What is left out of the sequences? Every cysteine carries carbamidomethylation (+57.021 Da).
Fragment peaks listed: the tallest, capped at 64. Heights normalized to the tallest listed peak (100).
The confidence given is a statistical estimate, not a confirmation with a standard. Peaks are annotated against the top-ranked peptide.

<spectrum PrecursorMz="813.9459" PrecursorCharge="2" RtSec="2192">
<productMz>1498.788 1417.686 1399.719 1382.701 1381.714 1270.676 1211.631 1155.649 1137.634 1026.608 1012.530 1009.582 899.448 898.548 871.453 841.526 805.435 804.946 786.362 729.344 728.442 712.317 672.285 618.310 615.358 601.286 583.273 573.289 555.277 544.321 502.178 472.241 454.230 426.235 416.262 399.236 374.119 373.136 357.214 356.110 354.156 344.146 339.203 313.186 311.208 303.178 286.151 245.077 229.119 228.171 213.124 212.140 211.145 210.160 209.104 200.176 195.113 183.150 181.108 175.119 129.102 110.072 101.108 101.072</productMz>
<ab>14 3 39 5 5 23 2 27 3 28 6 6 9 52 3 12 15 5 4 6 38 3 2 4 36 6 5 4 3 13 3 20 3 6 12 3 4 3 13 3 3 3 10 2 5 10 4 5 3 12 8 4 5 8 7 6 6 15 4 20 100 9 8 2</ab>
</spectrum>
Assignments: 175.12 y1 | 303.18 y2 | 416.26 y3 | 544.32 y4 | 615.36 y5 | 728.44 y6 | 841.53 y7 | 898.55 y8 | 1026.61 y9 | 1155.65 y10 | 1270.68 y11 | 1399.72 y12 | 1498.79 y13 | 228.17 b2 | 357.21 b3 | 472.24 b4 | 601.29 b5 | 729.34 b6 | 786.36 b7 | 899.45 b8 | 1012.53 b9 | 1211.63 b11 | 286.15 y2-NH3 | 399.24 y3-NH3 | 1009.58 y9-NH3 | 1137.63 y10-H2O | 1381.71 y12-H2O | 1382.70 y12-NH3 | 210.16 b2-H2O | 211.15 b2-NH3 | 339.20 b3-H2O | 454.23 b4-H2O | 583.27 b5-H2O | 712.32 b6-NH3 | 101.11 a1 | 200.18 a2 | 573.29 a5 | 871.45 a8 | 804.95 parent-H2O^2 | 805.44 parent-NH3^2 | 229.12 VE internal | 245.08 ED internal | 313.19 IAQ internal | 344.15 VED internal | 356.11 EDE-H2O internal | 373.14 DEQ internal | 374.12 EDE internal | 502.18 EDEQ internal | 101.07 Imm-Q
What it could be:
#1 KVEDEQGIIAQLQR (confident)
Chemical formula: C69H119N21O24 | Mass error: +2.2 ppm | Bonds covered: 13 of 13 | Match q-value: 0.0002 | Precursor neutral mass: 1625.877 Da | Residues whose order the peaks leave open: none

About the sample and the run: Source species: Macrostomum lignano. The sample: strain: DV1; material: tail tissue; extract: deglycosylated. Cleaved with Lys-N. Fragmentation was carried out by HCD, with Q Exactive as the instrument.